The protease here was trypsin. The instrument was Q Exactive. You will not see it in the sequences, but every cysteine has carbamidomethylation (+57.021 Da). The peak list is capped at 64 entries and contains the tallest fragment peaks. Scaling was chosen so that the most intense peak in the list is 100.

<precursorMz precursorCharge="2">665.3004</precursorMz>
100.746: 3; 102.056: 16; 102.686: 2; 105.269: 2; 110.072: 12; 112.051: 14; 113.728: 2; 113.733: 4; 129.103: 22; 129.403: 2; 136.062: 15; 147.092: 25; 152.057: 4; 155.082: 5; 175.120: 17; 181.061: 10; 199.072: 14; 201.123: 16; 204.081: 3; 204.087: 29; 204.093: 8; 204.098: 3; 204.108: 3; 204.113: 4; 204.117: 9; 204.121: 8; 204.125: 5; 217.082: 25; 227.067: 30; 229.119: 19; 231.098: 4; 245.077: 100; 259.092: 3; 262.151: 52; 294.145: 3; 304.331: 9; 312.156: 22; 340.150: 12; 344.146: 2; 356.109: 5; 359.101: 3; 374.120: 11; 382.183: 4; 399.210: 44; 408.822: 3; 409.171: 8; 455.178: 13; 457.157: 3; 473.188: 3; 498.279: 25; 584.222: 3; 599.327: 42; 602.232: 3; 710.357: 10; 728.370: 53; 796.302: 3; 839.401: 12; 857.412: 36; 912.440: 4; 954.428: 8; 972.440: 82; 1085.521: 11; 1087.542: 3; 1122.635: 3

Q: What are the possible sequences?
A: EDIDEETVHSR
Certainty: near certain

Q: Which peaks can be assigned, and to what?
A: 102.056 [a1], 110.072 [Imm-H], 175.120 [y1], 201.123 [int TV], 217.082 [a2], 227.067 [b2-H2O], 229.119 [int DI], 231.098 [int ET], 245.077 [b2], 259.092 [int EE], 262.151 [y2], 340.150 [b3-H2O], 344.146 [int DID], 356.109 [int DEE-H2O], 374.120 [int DEE], 382.183 [y3-NH3], 399.210 [y3], 455.178 [b4-H2O], 473.188 [b4], 498.279 [y4], 584.222 [b5-H2O], 599.327 [y5], 602.232 [b5], 710.357 [y6-H2O], 728.370 [y6], 839.401 [y7-H2O], 857.412 [y7], 954.428 [y8-H2O], 972.440 [y8], 1085.521 [y9]

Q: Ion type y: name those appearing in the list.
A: y1, y2, y3, y4, y5, y6, y7, y8 and y9.

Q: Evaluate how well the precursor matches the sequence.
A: Using the theoretical m/z of 665.2995, one obtains an error of +1.4 ppm.